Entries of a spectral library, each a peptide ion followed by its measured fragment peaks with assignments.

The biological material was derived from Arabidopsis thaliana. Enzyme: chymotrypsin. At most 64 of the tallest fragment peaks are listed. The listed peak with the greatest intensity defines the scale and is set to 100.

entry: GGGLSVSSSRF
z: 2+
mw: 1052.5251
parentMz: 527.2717
Mz: [227.116, 257.158, 259.101, 283.142, 299.197, 323.136, 327.168, 337.144, 339.197, 340.155, 340.166, 344.195, 349.178, 354.173, 372.188, 377.213, 401.177, 408.222, 409.198, 409.219, 436.220, 443.261, 453.244, 460.752, 461.265, 479.231, 496.235, 496.251, 518.267, 518.289, 535.278, 537.317, 557.314, 565.275, 566.264, 576.305, 583.251, 583.283, 593.261, 604.284, 604.304, 622.311, 627.310, 664.341, 682.303, 682.322, 682.352, 706.380, 740.381, 751.338, 751.375, 757.407, 769.344, 769.384, 770.312, 778.452, 836.479, 837.459, 882.469, 939.487]
rel_int: [1.3, 8.4, 2.5, 1.1, 1.2, 3.1, 1.4, 1.6, 1.2, 2.2, 2.7, 2.3, 1.3, 2.0, 5.0, 1.2, 1.8, 2.7, 1.1, 4.4, 1.6, 2.5, 1.6, 1.3, 2.3, 1.3, 5.6, 8.1, 2.4, 1.1, 5.0, 2.0, 2.0, 1.7, 3.8, 1.2, 8.8, 72.9, 1.5, 1.2, 3.2, 6.2, 1.1, 3.6, 1.7, 5.9, 46.7, 2.6, 1.5, 1.5, 7.2, 1.4, 11.8, 100.0, 1.6, 1.3, 2.9, 1.2, 2.9, 1.7]
assignment: [null, null, null, "y5-H2O(2+)", null, null, null, null, null, null, null, "a5", null, null, "b5", null, null, null, null, "y3", "b10-NH3(2+)", null, "b6-H2O", null, null, null, null, "y4", "prec-H2O(2+)", null, null, null, null, "y5-H2O", null, null, null, "y5", null, null, null, null, "b8-H2O", "y6-H2O", null, null, "y6", null, null, null, "y7-H2O", null, null, "y7", null, null, null, null, "y8", "y9"]
ID confidence: 99%